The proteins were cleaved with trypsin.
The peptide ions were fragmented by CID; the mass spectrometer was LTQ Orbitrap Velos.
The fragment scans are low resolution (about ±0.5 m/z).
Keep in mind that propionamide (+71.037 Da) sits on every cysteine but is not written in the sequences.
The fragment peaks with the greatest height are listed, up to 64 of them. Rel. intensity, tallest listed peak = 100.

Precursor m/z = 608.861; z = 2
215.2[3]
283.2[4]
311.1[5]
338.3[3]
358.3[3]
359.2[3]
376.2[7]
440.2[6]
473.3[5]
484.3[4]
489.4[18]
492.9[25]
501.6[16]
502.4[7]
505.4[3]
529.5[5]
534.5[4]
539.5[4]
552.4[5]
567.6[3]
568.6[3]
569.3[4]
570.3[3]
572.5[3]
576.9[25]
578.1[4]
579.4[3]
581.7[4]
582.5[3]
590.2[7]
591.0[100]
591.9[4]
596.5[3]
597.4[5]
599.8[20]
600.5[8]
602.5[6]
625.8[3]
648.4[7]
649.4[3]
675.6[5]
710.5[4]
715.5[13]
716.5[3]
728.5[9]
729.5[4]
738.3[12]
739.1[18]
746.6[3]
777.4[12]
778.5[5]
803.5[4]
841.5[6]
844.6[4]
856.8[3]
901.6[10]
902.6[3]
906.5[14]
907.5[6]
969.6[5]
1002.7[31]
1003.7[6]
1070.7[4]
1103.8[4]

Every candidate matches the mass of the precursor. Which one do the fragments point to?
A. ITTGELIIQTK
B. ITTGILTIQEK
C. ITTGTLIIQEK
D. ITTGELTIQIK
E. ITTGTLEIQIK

A: ITTGELIIQTK. Matched b and y ions stand at 17 for A, 9 for B, 8 for C, 13 for D and 9 for E.

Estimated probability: 0.99
Fragment assignments:
215.2: b2
359.2: y3-NH3
376.2: y3
484.3: b5-H2O
489.4: y4
492.9: y9-H2O²⁺
597.4: b6-H2O
599.8: precursor-H2O²⁺
602.5: y5
710.5: b7-H2O
715.5: y6
716.5: y6+i
728.5: b7
729.5: b7+i
841.5: b8
844.6: y7
901.6: y8
902.6: y8+i
969.6: b9
1002.7: y9
1003.7: y9+i
1070.7: b10
1103.8: y10